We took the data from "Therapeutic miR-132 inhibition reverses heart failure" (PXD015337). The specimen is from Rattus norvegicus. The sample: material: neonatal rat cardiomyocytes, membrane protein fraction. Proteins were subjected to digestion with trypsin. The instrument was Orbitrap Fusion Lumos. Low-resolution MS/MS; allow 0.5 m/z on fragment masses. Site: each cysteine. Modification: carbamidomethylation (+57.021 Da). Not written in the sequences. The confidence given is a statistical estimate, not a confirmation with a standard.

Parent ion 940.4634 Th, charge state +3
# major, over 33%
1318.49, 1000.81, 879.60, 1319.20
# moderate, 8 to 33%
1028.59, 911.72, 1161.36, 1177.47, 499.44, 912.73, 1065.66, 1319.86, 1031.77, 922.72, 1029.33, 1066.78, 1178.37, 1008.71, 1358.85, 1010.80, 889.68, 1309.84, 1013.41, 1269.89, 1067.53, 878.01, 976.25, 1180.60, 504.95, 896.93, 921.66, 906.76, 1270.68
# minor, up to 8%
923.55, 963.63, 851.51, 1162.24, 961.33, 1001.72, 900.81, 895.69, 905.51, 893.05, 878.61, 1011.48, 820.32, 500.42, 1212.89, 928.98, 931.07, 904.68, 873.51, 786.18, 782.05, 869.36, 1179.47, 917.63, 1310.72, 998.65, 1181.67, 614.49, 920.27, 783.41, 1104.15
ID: SPPNAGYLVMVSHGASADGPPSLDPVQR
P(correct): 0.99
PTMs: none
Chemical formula: C122H191N35O40S
Error: -0.9 ppm
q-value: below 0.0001
Source protein: Chondroitin sulfate proteoglycan 4 (Cspg4, Q00657)
Protein's organism: Rattus norvegicus
Observed mass: 2818.368 Da
Order not fixed by the main ion series: S1-P2, G6-L8, V11-A17, P21-L23, P25-R28
Peaks accounted for:
- 499.44: y4
- 500.42: y4 iso1
- 504.95: y9 2+
- 614.49: y5
- 783.41: b8-NH3
- 878.01: b18 2+
- 879.60: y26 3+
- 895.69: y18 2+
- 906.76: b19 2+
- 911.72: y8
- 912.73: y8 iso1
- 961.33: y19 2+
- 1008.71: y9
- 1010.80: y20 2+
- 1065.66: y10
- 1066.78: y10 iso1
- 1161.36: b24 2+
- 1177.47: y23 2+
- 1180.60: y11
- 1181.67: y11 iso1
- 1212.89: y24 2+
- 1269.89: y25 2+
- 1318.49: y26 2+